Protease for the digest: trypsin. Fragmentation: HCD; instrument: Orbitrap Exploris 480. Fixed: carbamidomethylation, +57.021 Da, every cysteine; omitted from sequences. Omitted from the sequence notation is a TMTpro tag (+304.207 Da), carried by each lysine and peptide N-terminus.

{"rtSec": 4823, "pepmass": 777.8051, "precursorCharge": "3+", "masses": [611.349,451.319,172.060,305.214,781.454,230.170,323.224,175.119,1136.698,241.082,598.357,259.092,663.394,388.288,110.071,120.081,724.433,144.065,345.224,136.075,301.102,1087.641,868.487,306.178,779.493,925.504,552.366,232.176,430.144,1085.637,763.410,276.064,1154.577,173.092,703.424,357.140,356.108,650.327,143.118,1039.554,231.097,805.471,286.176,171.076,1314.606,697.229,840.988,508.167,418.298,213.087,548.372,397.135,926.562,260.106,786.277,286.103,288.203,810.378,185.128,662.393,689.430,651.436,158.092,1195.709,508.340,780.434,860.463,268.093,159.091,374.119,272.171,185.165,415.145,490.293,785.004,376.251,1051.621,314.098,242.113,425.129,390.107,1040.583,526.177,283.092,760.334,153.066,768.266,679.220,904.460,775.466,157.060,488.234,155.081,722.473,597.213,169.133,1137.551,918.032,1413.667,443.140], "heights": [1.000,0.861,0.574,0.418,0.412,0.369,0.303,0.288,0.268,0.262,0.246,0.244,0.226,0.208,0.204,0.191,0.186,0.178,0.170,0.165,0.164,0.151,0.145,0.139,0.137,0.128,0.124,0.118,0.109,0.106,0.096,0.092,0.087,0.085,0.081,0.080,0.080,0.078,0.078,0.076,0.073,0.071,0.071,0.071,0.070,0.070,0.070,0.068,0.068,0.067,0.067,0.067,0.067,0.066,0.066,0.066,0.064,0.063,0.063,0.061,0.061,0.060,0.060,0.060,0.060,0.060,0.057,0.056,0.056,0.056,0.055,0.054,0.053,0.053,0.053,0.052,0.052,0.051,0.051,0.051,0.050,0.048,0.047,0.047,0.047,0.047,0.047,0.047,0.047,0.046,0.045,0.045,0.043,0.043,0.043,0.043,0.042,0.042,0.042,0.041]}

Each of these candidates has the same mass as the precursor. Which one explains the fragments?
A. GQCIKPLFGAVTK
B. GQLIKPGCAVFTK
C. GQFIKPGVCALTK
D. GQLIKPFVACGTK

GQCIKPLFGAVTK (A). Ion types: b and y; matched: 16 for A, 3 for B, 3 for C and 3 for D.

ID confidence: 0.99
Peak annotations:
| m/z | ion |
|---|---|
| 451.319 | y1+ |
| 305.214 | intact tag |
| 1136.698 | y8+ |
| 598.357 | b5++ |
| 120.081 | imm. F |
| 779.493 | y5+ |
| 552.366 | y2+ |
| 763.410 | b4+ |
| 703.424 | b7++ |
| 650.327 | b3+ |
| 805.471 | b9++ |
| 840.988 | b10++ |
| 926.562 | y6+ |
| 651.436 | y3+ |
| 1195.709 | b5+ |
| 490.293 | b2+ |
| 785.004 | y9++ |
| 722.473 | y4+ |